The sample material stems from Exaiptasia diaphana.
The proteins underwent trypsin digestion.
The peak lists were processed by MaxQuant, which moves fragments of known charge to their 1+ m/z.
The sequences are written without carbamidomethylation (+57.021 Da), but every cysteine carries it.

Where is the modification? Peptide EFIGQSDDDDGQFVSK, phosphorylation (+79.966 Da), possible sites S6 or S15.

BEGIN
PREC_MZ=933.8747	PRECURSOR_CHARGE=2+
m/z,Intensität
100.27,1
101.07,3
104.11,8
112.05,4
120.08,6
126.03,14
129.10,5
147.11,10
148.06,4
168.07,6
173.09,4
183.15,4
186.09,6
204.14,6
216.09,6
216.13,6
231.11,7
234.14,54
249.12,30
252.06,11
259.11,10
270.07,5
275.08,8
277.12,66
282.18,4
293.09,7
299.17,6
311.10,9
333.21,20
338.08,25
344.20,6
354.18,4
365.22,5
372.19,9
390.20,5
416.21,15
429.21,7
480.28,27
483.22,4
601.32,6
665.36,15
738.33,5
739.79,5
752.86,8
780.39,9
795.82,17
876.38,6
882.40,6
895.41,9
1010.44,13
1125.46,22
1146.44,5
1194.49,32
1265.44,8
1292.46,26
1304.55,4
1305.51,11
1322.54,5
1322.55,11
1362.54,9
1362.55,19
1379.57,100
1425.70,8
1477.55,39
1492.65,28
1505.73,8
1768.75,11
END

The modification sits at S6, so the peptide is EFIGQS[+79.9663]DDDDGQFVSK. The ion evidence from y2 at 234.14, y4 at 480.28 and y10 at 1125.46 matches a modified S6 and not a modification on S15.

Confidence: 0.99
Annotated peaks:
101.07	immonium Q
120.08	immonium F
129.10	y1-H2O
147.11	y1
186.09	internal GQ
216.13	y2-H2O
234.14	y2
249.12	a2
259.11	b2-H2O
277.12	b2
299.17	internal IGQ
333.21	y3
372.19	b3-H2O
390.20	b3
429.21	b4-H2O
480.28	y4
665.36	y6
780.39	y7
795.82	y14(2+)
895.41	y8
1010.44	y9
1125.46	y10
1194.49	y11-H3PO4
1292.46	y11
1322.55	y12-H3PO4
1379.57	y13-H3PO4
1477.55	y13
1492.65	y14-H3PO4